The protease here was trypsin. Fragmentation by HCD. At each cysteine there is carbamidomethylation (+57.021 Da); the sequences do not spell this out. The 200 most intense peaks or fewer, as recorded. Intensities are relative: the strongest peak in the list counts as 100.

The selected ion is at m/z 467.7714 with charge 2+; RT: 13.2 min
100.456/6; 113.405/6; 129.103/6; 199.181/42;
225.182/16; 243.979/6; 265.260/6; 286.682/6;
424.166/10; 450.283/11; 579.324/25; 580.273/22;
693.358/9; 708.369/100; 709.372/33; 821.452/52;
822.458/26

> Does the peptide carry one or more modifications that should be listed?
No modification to report.

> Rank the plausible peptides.
ILEEFRK (0.99)

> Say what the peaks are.
y5	708.369
y6	821.452
a2	199.181
y5 iso1	709.372
y6 iso1	822.458
y4	579.324
y3	450.283
y1-H2O	129.103

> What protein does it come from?
N-alpha-acetyltransferase 15, NatA auxiliary subunit (Naa15, Q80UM3), residues 170 to 176.

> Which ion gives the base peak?
At m/z 708.369 the ion is y5, which denotes the last 5 residues (EEFRK), charge 1+.